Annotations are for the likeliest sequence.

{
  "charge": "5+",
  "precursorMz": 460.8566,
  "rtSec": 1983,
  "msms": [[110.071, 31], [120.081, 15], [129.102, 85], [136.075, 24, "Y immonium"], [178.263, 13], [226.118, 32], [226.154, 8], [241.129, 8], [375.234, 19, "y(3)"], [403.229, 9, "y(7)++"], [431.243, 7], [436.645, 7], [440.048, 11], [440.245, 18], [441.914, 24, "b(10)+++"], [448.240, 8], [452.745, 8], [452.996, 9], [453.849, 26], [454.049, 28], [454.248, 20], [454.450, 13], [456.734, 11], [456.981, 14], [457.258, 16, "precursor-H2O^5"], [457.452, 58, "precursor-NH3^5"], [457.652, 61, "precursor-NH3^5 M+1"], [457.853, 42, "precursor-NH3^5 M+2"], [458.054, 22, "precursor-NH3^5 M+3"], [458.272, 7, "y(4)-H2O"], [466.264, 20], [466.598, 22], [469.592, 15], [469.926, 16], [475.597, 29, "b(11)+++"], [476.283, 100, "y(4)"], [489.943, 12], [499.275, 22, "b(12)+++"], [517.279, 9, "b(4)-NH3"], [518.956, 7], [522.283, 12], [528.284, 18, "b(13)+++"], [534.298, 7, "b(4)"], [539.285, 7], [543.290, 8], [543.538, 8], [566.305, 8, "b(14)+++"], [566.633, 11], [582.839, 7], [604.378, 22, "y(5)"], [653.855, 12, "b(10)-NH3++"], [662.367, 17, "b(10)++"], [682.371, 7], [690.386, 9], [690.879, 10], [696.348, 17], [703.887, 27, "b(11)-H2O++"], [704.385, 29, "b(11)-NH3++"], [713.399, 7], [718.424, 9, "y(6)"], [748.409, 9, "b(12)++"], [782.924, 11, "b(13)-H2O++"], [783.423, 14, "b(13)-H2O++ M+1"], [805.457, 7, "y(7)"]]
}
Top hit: LTYRRRLSYNTASNKTRLS - 0.90
Modifications: none; Chemical formula: C98H166N34O30; Monoisotopic mass: 2299.2509 Da; Precursor mass error: -1.9 ppm; Bond coverage: 8 of 18; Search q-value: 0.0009; Protein: Large ribosomal subunit protein eL34 (RPL34, P49207); Species: Homo sapiens; Residues whose order the peaks leave open: L1-R4, R5-N10, R17-S19

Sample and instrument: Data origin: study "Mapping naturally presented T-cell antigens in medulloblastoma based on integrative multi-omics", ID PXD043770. Species: Homo sapiens. Conditions of this sample: material: brain tumor tissue; clinical group: medulloblastoma; extract: HLA class II immunoprecipitation (Tü39 and L243). Enzyme field: none; sample not digested. Note that the data were acquired on Orbitrap Fusion Lumos with HCD fragmentation.